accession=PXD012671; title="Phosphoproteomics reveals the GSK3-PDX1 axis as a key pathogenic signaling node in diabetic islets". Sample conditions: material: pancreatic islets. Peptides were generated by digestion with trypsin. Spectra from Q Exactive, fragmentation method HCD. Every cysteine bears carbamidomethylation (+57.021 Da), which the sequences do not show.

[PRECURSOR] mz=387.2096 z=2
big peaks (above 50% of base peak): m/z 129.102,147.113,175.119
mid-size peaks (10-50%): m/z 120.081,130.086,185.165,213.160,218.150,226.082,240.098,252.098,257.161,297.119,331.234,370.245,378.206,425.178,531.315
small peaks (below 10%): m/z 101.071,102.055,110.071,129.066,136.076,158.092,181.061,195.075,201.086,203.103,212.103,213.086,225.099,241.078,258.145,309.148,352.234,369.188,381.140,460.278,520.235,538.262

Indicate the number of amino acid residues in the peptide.
7 amino acid residues.

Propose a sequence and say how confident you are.
1. QNAELAK | fairly confident

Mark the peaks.
101.071,a1
102.055,E immonium
129.102,y1-H2O
130.086,y1-NH3
147.113,y1
201.086,int AE
218.150,y2
225.099,b2-H2O
226.082,b2-NH3
297.119,b3-NH3
331.234,y3
378.206,precursor-H2O++
425.178,b4-H2O
460.278,y4
531.315,y5
538.262,b5-H2O

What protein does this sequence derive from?
Ribosome-binding protein 1 (RRBP1, Q9P2E9, Homo sapiens), residues 820 to 826.

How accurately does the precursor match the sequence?
The calculated m/z comes out at 387.2112, for an error of -4.2 ppm.

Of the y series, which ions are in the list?
y1, y2, y3, y4 and y5.